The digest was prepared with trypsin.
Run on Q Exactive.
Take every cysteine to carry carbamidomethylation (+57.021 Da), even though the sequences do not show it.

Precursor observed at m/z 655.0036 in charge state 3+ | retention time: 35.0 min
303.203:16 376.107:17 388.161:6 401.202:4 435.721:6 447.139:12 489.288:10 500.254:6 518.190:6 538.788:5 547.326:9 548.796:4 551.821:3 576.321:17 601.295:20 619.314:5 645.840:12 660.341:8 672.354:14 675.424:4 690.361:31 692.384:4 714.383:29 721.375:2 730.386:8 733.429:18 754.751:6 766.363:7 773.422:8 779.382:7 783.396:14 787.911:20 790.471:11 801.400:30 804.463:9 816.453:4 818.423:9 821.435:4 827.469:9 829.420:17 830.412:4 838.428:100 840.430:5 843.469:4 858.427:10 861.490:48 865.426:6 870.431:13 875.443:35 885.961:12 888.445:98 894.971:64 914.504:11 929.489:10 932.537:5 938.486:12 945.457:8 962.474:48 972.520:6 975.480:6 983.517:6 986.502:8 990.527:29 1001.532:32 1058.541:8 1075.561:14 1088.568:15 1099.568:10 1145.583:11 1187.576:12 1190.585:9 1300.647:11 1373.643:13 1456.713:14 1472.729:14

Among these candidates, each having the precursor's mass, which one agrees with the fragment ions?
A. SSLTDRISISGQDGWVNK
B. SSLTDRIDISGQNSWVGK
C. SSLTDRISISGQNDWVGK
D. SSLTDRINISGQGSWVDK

B, peptide SSLTDRIDISGQNSWVGK.

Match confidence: confident, 99%
Peak identities: y15++ (838.428), b8 (888.445), y16++ (894.971), y9 (962.474), y8 (875.443), b9 (1001.532), y6 (690.361), y7-NH3 (801.400), y14++ (787.911), y15-H2O++ (829.420), y5 (576.321), y3 (303.203), b10 (1088.568), y10 (1075.561), b14-H2O (1456.713), y6-H2O (672.354), b8-H2O (870.431), y17++ (938.486), y16-H2O++ (885.961), b11 (1145.583), y8-NH3 (858.427), y4 (489.288), y17-H2O++ (929.489), y11 (1190.585), y7 (818.423), y10-NH3 (1058.541), b6 (660.341), y9-NH3 (945.457), b7 (773.422), y13++ (730.386), y14-NH3++ (779.382), b8-H2O++ (435.721), NSW internal (388.161), b9-H2O (983.517), y7-NH3++ (401.202), y13-H2O++ (721.375)